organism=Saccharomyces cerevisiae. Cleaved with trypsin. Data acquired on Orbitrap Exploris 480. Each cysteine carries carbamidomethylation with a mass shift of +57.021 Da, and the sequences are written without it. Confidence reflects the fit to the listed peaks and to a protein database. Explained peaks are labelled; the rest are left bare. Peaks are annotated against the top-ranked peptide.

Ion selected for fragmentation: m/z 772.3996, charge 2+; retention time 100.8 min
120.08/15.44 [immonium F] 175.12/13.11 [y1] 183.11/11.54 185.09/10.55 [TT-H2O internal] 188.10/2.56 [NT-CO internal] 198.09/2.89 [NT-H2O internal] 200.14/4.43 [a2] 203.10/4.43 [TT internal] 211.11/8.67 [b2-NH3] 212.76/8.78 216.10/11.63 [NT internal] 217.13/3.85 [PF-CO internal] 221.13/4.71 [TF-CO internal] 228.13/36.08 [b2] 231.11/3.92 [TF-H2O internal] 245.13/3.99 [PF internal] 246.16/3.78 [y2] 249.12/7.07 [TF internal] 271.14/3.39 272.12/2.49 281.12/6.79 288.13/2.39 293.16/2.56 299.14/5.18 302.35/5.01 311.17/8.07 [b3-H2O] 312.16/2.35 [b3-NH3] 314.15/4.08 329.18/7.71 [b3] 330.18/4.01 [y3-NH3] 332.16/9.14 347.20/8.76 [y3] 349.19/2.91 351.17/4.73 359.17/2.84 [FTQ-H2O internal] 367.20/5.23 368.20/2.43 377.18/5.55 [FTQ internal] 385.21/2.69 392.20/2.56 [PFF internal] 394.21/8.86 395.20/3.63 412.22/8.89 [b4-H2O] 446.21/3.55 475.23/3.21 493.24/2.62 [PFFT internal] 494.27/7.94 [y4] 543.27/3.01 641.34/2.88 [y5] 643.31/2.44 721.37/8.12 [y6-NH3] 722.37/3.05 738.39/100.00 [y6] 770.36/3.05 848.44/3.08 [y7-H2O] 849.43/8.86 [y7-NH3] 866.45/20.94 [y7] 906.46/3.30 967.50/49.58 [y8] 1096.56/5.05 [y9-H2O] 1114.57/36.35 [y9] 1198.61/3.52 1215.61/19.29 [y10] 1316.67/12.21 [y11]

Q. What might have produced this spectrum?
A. LNTTFTQPFFTAR, 99%

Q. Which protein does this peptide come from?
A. Non-selective voltage-gated ion channel 1 (POR1, P04840), residues 112 to 124.